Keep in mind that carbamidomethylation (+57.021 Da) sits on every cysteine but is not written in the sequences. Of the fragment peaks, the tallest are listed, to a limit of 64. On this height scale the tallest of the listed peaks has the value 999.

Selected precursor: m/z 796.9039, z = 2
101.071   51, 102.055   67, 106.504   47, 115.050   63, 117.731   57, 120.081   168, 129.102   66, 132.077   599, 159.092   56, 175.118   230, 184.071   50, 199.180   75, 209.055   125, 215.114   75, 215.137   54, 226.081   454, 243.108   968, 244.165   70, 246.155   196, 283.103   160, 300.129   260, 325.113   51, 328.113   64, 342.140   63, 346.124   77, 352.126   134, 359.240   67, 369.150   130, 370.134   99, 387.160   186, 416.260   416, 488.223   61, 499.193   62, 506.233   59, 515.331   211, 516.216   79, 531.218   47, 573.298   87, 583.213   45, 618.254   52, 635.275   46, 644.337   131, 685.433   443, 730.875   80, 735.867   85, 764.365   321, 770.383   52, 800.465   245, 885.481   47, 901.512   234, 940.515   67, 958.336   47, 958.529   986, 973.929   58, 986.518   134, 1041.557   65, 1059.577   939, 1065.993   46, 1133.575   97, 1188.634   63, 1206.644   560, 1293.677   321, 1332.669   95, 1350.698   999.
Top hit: NQGSFTGTDGLVGLAR
Posterior probability: 0.99
Other candidates: nothing close
Modified residues: none
Elemental formula: C67H109N21O24
Precursor error: -1.4 ppm
Explained intensity: 73%
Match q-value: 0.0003
Neutral mass: 1591.793 Da
What each peak is: y1 at 175.118 | y2 at 246.155 | y3 at 359.240 | y4 at 416.260 | y5 at 515.331 | y7 at 685.433 | y8 at 800.465 | y9 at 901.512 | y10 at 958.529 | y11 at 1059.577 | y12 at 1206.644 | y13 at 1293.677 | y14 at 1350.698 | b2 at 243.108 | b3 at 300.129 | b4 at 387.160 | b6 at 635.275 | y10-H2O at 940.515 | y11-H2O at 1041.557 | y12-H2O at 1188.634 | y15-H2O++ at 730.875 | b2-NH3 at 226.081 | b3-NH3 at 283.103 | b4-H2O at 369.150 | b4-NH3 at 370.134 | b5-H2O at 516.216 | b6-NH3 at 618.254 | a2 at 215.114 | Imm-Q at 101.071 | Imm-F at 120.081

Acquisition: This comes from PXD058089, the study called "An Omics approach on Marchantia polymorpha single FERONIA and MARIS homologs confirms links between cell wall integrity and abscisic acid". In terms of species, the sample is from Marchantia polymorpha. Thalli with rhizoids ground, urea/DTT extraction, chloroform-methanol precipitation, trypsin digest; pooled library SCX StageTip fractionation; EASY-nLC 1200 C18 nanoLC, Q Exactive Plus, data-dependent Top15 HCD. Recorded for this sample: run type: fraction series; material: thallus with rhizoids; pooled conditions: Tak-1, Tak-2, Mpfer-1, Mpmri-1; extract: strong cation exchange fractionation; fraction: SCX fraction 6. Protein digestion was performed with trypsin. The mass spectrometer used was Q Exactive Plus, with HCD as the fragmentation method.